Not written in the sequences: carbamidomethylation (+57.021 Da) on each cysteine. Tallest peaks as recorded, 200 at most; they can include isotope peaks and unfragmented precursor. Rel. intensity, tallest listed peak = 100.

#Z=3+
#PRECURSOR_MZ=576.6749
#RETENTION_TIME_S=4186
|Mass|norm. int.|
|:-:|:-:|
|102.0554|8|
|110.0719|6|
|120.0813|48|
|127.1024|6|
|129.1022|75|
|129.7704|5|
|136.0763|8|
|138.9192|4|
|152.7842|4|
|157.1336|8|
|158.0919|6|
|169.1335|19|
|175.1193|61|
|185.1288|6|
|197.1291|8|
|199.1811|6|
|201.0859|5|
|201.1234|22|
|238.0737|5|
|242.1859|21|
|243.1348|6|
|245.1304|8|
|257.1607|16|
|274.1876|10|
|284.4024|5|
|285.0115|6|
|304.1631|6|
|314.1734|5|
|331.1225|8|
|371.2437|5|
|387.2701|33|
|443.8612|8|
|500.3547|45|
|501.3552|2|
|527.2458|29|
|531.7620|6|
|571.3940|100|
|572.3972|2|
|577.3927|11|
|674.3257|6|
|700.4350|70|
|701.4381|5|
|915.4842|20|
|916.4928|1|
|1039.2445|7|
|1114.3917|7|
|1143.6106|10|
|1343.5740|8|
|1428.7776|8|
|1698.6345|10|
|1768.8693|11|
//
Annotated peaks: y1 at 175.12; y2 at 274.19; y3 at 387.27; y4 at 500.35; y5 at 571.39; y6 at 700.44; b2 at 242.19; b9 at 915.48; y1-NH3 at 158.09; y2-NH3 at 257.16; b3-H2O at 371.24; internal AI-CO at 157.13; internal PV-CO at 169.13; internal AI at 185.13; internal PV at 197.13; internal EA at 201.09; internal LE at 243.13; internal FP at 245.13; internal LEA at 314.17; internal SGAD at 331.12; internal PVSGAD at 527.25; imm(E) at 102.06; imm(F) at 120.08; y4 13C at 501.36; y5 13C at 572.40; y6 13C at 701.44; b9 13C at 916.49
Call: LKFPVSGADLEAILVR - 98%
Modifications: none
Theoretical neutral mass: 1726.9982 Da
Measured neutral mass: 1727.003 Da
Order not fixed by the main ion series: L1-K2, F3-D9

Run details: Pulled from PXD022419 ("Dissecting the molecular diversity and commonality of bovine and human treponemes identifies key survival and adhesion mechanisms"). Experimental condition: material: cell pellet. Proteins were cut into peptides with trypsin. Source instrument: Q Exactive.